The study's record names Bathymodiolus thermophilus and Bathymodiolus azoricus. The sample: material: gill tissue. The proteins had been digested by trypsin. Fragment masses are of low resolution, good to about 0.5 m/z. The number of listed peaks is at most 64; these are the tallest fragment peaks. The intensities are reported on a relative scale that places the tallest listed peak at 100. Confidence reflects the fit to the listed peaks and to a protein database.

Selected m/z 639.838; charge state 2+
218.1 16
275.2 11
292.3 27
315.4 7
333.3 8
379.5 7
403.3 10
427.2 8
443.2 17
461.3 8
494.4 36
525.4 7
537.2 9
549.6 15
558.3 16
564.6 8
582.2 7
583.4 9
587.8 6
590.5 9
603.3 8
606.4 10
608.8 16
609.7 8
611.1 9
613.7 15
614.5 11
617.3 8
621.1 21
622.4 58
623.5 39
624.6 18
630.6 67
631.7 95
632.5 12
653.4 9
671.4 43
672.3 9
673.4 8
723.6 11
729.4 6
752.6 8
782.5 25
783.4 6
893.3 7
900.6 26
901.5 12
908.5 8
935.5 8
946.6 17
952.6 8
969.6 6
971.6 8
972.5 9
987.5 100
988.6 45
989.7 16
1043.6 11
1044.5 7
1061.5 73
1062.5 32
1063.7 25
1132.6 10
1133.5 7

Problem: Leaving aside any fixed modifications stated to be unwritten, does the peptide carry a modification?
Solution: No modifications to list.

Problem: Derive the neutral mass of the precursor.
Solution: Taking the proton mass 1.00728 off the m/z and then multiplying by 2 gives 1277.661 Da.

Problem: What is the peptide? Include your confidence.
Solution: YQSTQPLKDAK (very high, 99%)

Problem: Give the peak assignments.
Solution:
218.1,y2
333.3,y3
461.3,y4
671.4,y6
900.6,y8
987.5,y9
494.4,y9^2
292.3,b2
946.6,b8
1061.5,b9
1132.6,b10
315.4,y3-18
443.2,y4-18
653.4,y6-18
782.5,y7-17
969.6,y9-18
275.2,b2-17
1043.6,b9-18
630.6,parent-18^2
631.7,parent-17^2
672.3,y6 iso1
783.4,y7-17 iso1
901.5,y8 iso1
988.6,y9 iso1
1062.5,b9 iso1
1133.5,b10 iso1

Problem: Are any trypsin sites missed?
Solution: Yes: after K8 (1 in all).